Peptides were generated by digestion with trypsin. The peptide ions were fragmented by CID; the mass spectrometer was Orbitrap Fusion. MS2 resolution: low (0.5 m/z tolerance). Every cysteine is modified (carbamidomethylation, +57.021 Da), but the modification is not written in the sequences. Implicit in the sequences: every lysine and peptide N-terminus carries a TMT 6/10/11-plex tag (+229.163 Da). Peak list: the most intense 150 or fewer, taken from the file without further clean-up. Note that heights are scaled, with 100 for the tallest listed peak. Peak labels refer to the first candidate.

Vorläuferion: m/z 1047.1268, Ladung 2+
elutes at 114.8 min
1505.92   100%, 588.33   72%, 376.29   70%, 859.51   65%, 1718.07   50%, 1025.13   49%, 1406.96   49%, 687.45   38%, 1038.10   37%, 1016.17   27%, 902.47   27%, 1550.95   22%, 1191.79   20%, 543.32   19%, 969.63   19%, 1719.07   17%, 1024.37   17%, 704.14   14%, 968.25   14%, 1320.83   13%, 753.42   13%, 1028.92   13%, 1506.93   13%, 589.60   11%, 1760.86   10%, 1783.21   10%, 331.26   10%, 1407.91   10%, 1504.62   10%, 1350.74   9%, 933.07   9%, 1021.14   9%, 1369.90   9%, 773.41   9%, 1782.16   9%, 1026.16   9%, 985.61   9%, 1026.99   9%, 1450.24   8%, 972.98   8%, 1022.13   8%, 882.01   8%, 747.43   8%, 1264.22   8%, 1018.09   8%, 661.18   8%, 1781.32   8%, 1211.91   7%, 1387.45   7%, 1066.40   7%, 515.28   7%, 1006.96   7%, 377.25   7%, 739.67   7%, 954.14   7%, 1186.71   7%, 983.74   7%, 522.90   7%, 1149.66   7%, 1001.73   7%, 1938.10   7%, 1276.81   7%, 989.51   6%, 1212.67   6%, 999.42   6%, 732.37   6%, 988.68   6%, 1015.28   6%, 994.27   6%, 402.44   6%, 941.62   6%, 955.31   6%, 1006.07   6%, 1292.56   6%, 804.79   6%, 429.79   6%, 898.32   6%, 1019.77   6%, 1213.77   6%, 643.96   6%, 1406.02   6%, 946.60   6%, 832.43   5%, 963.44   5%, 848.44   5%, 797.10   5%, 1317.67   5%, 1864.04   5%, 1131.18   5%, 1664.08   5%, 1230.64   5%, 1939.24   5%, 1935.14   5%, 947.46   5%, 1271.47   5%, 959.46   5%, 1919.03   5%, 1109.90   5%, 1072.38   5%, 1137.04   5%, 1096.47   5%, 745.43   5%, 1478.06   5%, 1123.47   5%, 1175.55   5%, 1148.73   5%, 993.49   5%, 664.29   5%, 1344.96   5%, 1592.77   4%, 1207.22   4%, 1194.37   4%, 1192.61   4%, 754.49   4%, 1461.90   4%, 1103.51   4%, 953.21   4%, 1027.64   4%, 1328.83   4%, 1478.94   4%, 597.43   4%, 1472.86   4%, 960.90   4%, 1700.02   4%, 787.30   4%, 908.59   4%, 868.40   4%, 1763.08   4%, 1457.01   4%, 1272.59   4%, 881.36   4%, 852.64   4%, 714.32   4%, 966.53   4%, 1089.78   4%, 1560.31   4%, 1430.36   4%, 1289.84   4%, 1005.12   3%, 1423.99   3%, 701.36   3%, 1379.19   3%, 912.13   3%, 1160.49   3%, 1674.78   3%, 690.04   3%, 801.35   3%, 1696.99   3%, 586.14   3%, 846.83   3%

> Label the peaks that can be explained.
mz,ion
331.26,b1+
376.29,y1+
377.25,y1+ isotope
543.32,b3+
588.33,y3+
687.45,y4+
704.14,b8++
745.43,a5+
753.42,b9++
773.41,b5+
859.51,b11++
902.47,b6+
1027.64,y5-NH3+
1038.10,precursor-H2O++
1191.79,y6+
1192.61,y6+ isotope
1320.83,y7+
1406.96,b8+
1407.91,b8+ isotope
1505.92,b9+
1506.93,b9+ isotope
1550.95,y9+
1664.08,y10+
1700.02,b11-H2O+
1718.07,b11+
1719.07,b11+ isotope
1763.08,y11+

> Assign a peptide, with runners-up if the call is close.
1. TVITEEFKVPDK [99%]

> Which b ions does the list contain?
b1, b3, b5, b6, b8, b9 and b11.

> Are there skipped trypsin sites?
The number of missed sites is 1: after K8.

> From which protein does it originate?
Far upstream element-binding protein 3 (FUBP3, Q96I24), residues 76 to 87.